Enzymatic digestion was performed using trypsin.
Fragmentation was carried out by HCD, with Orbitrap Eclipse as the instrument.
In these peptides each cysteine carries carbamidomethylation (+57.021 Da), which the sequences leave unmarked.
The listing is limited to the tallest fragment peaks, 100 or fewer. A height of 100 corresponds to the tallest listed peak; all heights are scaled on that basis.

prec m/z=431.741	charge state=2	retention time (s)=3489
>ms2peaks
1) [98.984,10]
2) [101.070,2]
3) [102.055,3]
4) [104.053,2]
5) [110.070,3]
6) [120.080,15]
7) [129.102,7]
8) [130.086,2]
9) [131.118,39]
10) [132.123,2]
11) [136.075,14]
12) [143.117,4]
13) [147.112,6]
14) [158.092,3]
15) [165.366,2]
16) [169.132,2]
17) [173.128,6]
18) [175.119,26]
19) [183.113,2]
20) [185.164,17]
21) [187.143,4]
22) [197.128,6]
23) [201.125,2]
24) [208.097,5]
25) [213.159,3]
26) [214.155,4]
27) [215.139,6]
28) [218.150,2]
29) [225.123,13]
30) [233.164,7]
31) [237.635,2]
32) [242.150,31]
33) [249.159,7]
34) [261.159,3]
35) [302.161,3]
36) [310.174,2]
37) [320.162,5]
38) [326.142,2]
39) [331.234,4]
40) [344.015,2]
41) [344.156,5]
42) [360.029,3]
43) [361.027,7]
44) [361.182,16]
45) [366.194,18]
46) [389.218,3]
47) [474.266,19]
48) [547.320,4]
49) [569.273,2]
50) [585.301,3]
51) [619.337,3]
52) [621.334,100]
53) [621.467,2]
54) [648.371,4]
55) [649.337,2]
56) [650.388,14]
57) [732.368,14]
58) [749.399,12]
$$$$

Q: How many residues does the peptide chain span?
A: The peptide is 7 residues long.

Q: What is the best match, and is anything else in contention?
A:
* LQFIADR | high, 99%

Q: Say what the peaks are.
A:
mz,ion
101.070,imm. Q
120.080,imm. F
158.092,y1-NH3
175.119,y1
214.155,a2
225.123,b2-NH3
233.164,internal FI-CO
237.635,y4²⁺
242.150,b2
261.159,internal FI
344.156,y3-NH3
361.182,y3
366.194,y6-H2O²⁺
389.218,b3
474.266,y4
621.334,y5
732.368,y6-NH3
749.399,y6

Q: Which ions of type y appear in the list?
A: y1, y3, y4, y5 and y6.

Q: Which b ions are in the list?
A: b2 and b3.